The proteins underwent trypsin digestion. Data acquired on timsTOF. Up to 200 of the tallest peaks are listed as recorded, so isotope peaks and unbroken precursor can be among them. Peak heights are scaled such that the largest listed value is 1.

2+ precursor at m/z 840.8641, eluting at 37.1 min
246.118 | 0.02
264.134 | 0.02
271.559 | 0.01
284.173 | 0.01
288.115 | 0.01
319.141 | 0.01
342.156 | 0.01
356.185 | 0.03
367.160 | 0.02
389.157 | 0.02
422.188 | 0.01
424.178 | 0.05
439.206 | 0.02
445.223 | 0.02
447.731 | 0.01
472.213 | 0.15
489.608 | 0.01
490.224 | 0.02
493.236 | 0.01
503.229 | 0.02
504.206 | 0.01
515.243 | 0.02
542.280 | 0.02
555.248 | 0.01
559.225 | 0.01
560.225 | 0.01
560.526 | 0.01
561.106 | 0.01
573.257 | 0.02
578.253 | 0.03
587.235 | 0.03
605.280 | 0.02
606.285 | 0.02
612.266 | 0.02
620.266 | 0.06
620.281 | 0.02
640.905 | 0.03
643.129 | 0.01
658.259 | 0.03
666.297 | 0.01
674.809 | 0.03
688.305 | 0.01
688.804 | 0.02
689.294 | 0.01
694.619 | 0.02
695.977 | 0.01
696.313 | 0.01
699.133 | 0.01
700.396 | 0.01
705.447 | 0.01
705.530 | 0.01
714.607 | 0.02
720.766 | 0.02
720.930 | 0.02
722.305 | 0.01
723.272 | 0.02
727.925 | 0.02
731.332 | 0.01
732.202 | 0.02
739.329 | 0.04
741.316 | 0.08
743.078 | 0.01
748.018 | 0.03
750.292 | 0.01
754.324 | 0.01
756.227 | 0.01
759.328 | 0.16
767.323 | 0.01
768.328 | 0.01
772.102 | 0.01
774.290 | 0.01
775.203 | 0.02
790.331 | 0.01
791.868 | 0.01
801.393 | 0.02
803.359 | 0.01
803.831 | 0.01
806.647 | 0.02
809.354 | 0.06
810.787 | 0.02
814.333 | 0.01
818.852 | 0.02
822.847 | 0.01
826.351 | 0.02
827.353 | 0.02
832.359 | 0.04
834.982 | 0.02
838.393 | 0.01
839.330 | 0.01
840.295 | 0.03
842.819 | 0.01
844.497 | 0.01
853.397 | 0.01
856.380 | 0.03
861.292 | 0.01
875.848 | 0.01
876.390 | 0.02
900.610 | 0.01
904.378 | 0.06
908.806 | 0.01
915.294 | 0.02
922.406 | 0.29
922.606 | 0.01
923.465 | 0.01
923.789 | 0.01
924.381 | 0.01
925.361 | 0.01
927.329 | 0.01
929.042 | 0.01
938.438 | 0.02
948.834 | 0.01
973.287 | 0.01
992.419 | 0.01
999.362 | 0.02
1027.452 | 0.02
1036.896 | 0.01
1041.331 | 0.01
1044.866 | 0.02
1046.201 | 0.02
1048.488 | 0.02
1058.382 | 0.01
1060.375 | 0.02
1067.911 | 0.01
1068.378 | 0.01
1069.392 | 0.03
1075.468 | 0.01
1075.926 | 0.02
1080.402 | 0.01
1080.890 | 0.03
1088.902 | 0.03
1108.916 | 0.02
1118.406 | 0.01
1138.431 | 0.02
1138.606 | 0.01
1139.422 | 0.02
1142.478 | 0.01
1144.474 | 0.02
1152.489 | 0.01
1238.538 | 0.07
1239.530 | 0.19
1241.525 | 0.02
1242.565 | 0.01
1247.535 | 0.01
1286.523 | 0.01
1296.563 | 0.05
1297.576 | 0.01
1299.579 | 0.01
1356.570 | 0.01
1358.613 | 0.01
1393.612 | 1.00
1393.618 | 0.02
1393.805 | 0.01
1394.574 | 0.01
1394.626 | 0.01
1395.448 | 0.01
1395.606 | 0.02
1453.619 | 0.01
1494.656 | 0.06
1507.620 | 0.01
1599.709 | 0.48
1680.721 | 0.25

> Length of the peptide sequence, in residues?
Its length is 15 residues.

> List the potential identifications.
EGTPGPGYPSYQQYH [secure]

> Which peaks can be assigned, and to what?
288.115 b3
319.141 y2
367.160 b4-H2O
424.178 b5-H2O
578.253 b7-H2O
620.281 y10++
688.305 y12-H2O++
688.804 y12-NH3++
731.332 a8
739.329 y13-NH3++
741.316 b8-H2O
759.328 b8
832.359 prec-NH3++
856.380 b9
904.378 y7-H2O
922.406 y7
1142.478 y9
1239.530 y10
1296.563 y11
1297.576 y11 isotope
1393.618 y12
1394.626 y12 isotope
1494.656 y13
1507.620 b14-H2O
1680.721 prec